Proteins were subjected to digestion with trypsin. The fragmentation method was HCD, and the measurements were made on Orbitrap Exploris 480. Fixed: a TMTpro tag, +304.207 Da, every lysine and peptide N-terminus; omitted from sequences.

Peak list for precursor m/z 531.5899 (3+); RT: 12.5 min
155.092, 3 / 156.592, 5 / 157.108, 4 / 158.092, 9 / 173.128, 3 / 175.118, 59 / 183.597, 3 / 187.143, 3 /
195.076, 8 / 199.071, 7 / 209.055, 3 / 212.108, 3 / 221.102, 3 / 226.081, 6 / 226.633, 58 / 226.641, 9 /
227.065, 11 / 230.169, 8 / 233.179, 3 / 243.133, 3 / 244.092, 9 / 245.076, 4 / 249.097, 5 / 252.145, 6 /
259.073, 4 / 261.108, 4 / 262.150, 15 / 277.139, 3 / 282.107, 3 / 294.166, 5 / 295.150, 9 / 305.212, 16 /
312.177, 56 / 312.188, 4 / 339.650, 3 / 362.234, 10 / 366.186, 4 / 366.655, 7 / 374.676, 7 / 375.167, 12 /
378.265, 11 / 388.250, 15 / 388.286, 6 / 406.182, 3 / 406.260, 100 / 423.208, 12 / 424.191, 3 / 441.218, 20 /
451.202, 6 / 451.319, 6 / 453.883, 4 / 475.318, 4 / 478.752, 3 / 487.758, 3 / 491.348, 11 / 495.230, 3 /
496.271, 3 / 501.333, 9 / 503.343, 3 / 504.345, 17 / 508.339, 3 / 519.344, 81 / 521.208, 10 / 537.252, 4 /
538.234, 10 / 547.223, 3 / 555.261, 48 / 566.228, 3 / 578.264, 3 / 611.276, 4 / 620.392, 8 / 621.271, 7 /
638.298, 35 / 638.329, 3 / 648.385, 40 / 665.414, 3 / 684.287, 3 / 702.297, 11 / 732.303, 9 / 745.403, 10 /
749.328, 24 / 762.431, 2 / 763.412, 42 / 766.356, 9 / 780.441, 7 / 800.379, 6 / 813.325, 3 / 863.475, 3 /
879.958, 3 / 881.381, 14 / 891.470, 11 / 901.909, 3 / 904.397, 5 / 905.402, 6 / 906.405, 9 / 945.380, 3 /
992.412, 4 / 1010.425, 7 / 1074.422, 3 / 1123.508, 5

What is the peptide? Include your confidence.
{"TLEDQM[Oxidation]NEHR": 0.99}

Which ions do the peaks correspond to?
406.260 = b1, 519.344 = b2, 175.118 = y1, 312.177 = y2, 555.261 = y4, 763.412 = b4, 648.385 = b3, 638.298 = y5-CH4SO, 441.218 = y3, 305.212 = intact tag, 881.381 = y7-CH4SO, 423.208 = y3-H2O, 491.348 = a2, 702.297 = y5, 891.470 = b5, 378.265 = a1, 227.065 = internal ED-H2O, 538.234 = y4-NH3, 745.403 = b4-H2O, 766.356 = y6-CH4SO, 158.092 = y1-NH3, 295.150 = y2-NH3, 501.333 = b2-H2O, 244.092 = internal DQ, 620.392 = a3, 1010.425 = y8-CH4SO, 156.592 = y2++, 1123.508 = y9-CH4SO, 294.166 = y2-H2O, 157.108 = y1-H2O, 537.252 = y4-H2O, 245.076 = internal ED, 684.287 = y5-H2O, 212.108 = y3-H2O++, 243.133 = internal LE, 945.380 = y7, 863.475 = a5, 1074.422 = y8, 813.325 = y6-NH3, 424.191 = y3-NH3

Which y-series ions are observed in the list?
y1, y2, y3, y4, y5, y7 and y8.

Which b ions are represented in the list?
b1, b2, b3, b4 and b5.

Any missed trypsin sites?
Missed cleavages: none.